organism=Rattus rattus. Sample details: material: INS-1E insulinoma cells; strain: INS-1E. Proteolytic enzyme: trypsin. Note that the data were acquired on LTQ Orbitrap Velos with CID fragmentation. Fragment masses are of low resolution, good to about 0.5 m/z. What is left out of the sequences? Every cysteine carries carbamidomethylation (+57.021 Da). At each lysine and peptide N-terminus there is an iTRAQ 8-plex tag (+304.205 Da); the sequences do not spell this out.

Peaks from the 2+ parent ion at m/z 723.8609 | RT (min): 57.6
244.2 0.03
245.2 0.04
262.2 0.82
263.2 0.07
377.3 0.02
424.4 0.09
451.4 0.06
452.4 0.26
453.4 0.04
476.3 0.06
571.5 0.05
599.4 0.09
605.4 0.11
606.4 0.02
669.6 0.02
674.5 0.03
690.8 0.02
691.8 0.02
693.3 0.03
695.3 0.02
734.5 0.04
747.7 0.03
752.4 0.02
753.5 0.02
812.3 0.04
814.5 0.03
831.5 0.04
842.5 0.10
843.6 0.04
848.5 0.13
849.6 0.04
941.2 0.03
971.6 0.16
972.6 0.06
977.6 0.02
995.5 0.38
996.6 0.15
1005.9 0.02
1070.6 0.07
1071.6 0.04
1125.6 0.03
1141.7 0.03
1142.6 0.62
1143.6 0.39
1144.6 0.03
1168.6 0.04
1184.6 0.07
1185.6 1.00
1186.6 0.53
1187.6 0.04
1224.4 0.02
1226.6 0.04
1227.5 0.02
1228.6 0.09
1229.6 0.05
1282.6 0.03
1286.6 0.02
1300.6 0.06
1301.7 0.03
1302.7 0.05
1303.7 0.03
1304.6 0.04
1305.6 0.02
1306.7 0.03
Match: FFNEEVDSR
Certainty: 99%
Other contenders: none
Elemental formula: C57[13C]7H95N16[15N]O21
Monoisotopic mass: 1445.7094 Da
Precursor error: -1.5 ppm
Backbone bonds with an ion: 7 of 8
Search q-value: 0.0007
Protein match: Complex I assembly factor ACAD9, mitochondrial (Acad9, B1WC61)
Position in protein: 81-89
Explained peaks:
* 262.2 = y2
* 377.3 = y3
* 476.3 = y4
* 605.4 = y5
* 734.5 = y6
* 848.5 = y7
* 995.5 = y8
* 452.4 = b1
* 599.4 = b2
* 842.5 = b4
* 971.6 = b5
* 1070.6 = b6
* 1185.6 = b7
* 244.2 = y2-H2O
* 245.2 = y2-NH3
* 831.5 = y7-NH3
* 1168.6 = b7-NH3
* 424.4 = a1
* 571.5 = a2
* 814.5 = a4
* 453.4 = b1 M+1
* 606.4 = y5 M+1
* 843.6 = b4 M+1
* 849.6 = y7 M+1
* 972.6 = b5 M+1
* 996.6 = y8 M+1
* 1071.6 = b6 M+1
* 1186.6 = b7 M+1